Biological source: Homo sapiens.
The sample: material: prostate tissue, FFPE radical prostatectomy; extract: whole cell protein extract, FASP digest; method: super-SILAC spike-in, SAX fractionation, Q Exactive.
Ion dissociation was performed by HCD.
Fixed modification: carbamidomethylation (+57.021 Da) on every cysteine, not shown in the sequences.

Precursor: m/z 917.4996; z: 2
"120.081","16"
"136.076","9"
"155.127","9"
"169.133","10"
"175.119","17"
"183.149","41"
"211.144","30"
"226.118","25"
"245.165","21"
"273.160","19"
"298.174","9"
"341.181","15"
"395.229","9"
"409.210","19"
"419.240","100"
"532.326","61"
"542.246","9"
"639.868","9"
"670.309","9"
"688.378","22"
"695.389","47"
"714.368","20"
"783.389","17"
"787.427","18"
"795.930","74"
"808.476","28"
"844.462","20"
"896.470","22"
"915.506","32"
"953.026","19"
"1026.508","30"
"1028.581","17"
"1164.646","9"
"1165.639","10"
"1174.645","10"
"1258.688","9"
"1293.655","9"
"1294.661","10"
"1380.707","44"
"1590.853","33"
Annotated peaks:
175.119	y1 +R
419.240	y3 +PF
532.326	y4 +L
695.389	y5 +Y
808.476	y6 +L
1164.646	y9 +DQL
1380.707	y11 +SE
1590.853	y13 +PL
795.930	y13^2
341.181	b3 +(carb)-TVP
1026.508	b9
787.427	y13-NH3^2
226.118	b2-H2O
183.149	internal PL-CO
211.144	internal PL
298.174	internal PLS
542.246	internal PLSED
670.309	internal PLSEDQ
120.081	imm F
136.076	imm Y
Proposed sequence: (carb)-TVPLSEDQLLYLPFR 0.90
PTMs: carbamylation on the N-terminus | Backbone bonds with an ion: 9 of 14 | From protein: Prostatic acid phosphatase (ACP3, P15309) | Measured neutral mass: 1832.985 Da | Stretches of unproven order: T1-V2, S5-E6, D7-L9, P13-F14